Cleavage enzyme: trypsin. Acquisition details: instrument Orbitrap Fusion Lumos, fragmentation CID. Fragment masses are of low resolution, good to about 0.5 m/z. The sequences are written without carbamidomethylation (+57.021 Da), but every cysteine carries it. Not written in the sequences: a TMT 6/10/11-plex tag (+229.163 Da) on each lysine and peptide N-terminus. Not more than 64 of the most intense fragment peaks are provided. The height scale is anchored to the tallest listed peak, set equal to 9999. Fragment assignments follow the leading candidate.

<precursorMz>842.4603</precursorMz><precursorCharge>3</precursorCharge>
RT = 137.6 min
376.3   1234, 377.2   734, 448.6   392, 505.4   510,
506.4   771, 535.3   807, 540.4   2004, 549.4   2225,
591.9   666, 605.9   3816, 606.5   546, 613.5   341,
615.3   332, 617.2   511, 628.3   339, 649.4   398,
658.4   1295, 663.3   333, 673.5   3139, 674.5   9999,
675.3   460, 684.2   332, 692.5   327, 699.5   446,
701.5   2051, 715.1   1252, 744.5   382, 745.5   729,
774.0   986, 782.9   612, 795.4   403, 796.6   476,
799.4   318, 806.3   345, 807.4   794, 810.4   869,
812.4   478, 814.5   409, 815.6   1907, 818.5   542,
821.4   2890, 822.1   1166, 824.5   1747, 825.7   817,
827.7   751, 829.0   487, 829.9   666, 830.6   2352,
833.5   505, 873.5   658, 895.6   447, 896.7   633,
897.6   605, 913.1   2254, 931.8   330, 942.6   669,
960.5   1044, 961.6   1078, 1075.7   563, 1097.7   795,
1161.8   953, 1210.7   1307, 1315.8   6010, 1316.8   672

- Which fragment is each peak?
  y1+ or a2+	376.3
y2+	505.4
b9-H2O++	540.4
b9++	549.4
b10++	605.9
y10++	658.4
b5+	663.3
y4+	701.5
y11++	715.1
b14-H2O++	774.0
y5+	830.6
b7+	873.5
b16++	913.1
b8-H2O+	942.6
b8+	960.5
y6+	961.6
b19++	1075.7
b9+	1097.7
y8+	1161.8
b10+	1210.7
y10+	1315.8
y10+ iso1	1316.8

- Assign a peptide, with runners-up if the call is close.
  SSATSPISHLPGSLMEPVEK
Posterior probability: 99%